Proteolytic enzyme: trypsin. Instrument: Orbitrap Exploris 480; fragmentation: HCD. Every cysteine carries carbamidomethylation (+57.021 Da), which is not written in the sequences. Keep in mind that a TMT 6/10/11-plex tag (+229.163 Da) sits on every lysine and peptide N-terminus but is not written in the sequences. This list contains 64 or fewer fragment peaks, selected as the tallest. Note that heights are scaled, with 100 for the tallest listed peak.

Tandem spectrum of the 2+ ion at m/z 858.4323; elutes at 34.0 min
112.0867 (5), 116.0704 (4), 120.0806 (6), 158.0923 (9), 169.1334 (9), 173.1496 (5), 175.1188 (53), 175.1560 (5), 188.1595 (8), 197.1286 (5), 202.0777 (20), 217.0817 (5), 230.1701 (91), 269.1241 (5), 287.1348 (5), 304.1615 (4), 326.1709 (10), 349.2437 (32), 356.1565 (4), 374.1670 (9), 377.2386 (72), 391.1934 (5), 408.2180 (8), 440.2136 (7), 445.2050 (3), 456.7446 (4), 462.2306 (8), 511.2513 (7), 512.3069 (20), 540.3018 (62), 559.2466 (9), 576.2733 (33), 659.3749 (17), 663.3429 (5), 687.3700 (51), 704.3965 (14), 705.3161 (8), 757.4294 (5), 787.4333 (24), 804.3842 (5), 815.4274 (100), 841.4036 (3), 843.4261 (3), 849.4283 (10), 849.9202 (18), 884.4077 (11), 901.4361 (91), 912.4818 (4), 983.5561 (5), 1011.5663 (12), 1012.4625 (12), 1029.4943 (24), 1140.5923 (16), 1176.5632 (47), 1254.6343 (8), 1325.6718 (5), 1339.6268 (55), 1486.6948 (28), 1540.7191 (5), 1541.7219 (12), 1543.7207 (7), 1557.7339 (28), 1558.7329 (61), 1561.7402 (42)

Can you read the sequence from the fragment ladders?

Neutral precursor mass: 1714.850 Da, from m/z 858.4323 at charge 2+.

y ladder, starting at 19.018 for water plus a proton, read from the C-terminus:
y1 175.1188: +156.1010 = R
y2 304.1615: +129.0427 = E
y3 391.1934: +87.0319 = S
y4 462.2306: +71.0372 = A
y5 576.2733: +114.0427 = N
y6 705.3161: +129.0428 = E
y7 804.3842: +99.0681 = V
y8 901.4361: +97.0519 = P
y9 1029.4943: +128.0582 = Q
y10 1176.5632: +147.0689 = F
y11 1339.6268: +163.0636 = Y
From the end of the y ladder to the whole peptide (MH+): 376.23 = F with the terminal +229.16

The b series goes from the N-terminus, and its starting value is a proton (1.007):
b1 377.2386: +376.2313 = F with the terminal +229.16
b2 540.3018: +163.0632 = Y
b3 687.3700: +147.0682 = F
b4 815.4274: +128.0574 = Q
b5 912.4818: +97.0544 = P
b7 1140.5923: +228.1105 = tentatively D + L/I, or E + V, or M + P, order unknown
b8 1254.6343: +114.0420 = N
b9 1325.6718: +71.0375 = A
Subtract the last b ion from the whole peptide (MH+, less water): 372.17 = perhaps W + W

Match: FYFQPVENASER, calculated mass 1714.852 Da.

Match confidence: 99%
Interpreted peaks: {"immonium R-NH3": 112.0867, "immonium F": 120.0806, "y1-NH3": 158.0923, "internal PV-CO": 169.1334, "y1": 175.1188, "internal PV": 197.1286, "internal SE": 217.0817, "whole tag": 230.1701, "y2-NH3": 287.1348, "y2": 304.1615, "internal PVE": 326.1709, "a1": 349.2437, "y3-NH3": 374.1670, "b1": 377.2386, "y3": 391.1934, "internal PVEN": 440.2136, "y4-NH3": 445.2050, "y4": 462.2306, "internal PVENA": 511.2513, "a2": 512.3069, "b2": 540.3018, "y5-NH3": 559.2466, "y5": 576.2733, "a3": 659.3749, "b3": 687.3700, "y6": 705.3161, "a4": 787.4333, "y7": 804.3842, "b4": 815.4274, "precursor-H2O 2+": 849.4283, "precursor-NH3 2+": 849.9202, "y8-NH3": 884.4077, "y8": 901.4361, "b5": 912.4818, "y9-NH3": 1012.4625, "y9": 1029.4943, "b7": 1140.5923, "y10": 1176.5632, "b8": 1254.6343, "b9": 1325.6718, "y11": 1339.6268}